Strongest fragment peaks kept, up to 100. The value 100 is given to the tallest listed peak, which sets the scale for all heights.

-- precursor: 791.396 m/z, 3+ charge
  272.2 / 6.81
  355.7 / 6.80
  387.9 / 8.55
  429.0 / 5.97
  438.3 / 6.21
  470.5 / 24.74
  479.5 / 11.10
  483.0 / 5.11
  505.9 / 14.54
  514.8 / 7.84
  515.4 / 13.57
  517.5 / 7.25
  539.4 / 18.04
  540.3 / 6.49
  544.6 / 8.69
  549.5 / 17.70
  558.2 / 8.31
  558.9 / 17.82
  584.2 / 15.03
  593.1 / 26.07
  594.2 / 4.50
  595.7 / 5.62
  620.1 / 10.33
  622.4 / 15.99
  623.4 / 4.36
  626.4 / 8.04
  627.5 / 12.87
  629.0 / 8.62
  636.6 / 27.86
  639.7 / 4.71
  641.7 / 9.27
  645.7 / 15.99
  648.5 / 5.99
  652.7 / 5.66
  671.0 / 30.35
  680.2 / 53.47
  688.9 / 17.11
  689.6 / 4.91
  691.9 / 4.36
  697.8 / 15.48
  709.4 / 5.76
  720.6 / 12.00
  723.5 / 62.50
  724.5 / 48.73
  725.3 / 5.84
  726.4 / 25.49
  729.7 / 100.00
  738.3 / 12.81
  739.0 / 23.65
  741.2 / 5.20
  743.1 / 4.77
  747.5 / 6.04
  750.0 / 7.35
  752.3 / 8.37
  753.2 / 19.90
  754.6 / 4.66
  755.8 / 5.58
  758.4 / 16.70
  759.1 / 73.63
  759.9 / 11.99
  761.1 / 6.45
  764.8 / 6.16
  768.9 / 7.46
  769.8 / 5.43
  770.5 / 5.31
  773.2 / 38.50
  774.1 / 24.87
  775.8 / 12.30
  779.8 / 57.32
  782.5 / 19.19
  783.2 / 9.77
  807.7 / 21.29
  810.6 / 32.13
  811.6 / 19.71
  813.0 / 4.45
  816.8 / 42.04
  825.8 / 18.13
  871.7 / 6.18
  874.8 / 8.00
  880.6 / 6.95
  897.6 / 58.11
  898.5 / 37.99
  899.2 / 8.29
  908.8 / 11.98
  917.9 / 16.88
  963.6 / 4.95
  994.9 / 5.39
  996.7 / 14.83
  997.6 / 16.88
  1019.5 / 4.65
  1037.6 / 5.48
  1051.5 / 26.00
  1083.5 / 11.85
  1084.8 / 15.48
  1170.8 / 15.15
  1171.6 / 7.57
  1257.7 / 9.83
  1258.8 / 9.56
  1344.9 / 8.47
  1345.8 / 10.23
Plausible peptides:
  (tmt)-SAPHSM(ox)TASSSSVSSPSPGLPR: 0.99
Mods: a TMT 6/10/11-plex tag on the N-terminus and oxidation on M6
Theoretical neutral mass: 2371.1641 Da
Intensity explained: 50%
Bonds covered: 15 of 21
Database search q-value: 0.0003
Measured neutral mass: 2371.166 Da
What each peak is: y2 272.2; y5 539.4; y6 626.4; y7 723.5; y8 810.6; y9 897.6; y10 996.7; y11 1083.5; y12 1170.8; y13 1257.7; y14 1344.9; y16++ 759.1; b4 622.4; b5 709.4; b6++ 429.0; b7++ 479.5; b11++ 645.7; b12++ 688.9; b15++ 825.8; b17++ 917.9; b20++ 1051.5; y9-NH3 880.6; b11-H2O++ 636.6; b13-H2O++ 729.7; b14-H2O++ 773.2; b15-H2O++ 816.8; b12-H2O++ or y21-H2O+++ 680.2; y5 isotope 540.3; b4 isotope 623.4; y8 isotope 811.6; y9 isotope 898.5; y12 isotope 1171.6; y13 isotope 1258.8

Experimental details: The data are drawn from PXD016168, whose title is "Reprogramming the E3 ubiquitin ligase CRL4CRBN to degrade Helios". The sample was sourced from Homo sapiens. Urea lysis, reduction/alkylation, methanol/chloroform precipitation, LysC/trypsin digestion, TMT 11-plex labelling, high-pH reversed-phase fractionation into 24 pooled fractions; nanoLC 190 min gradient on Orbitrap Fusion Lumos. The peptides result from digestion with trypsin. Recorded with CID fragmentation (instrument: Orbitrap Fusion Lumos). MS2 resolution: low (0.5 m/z tolerance).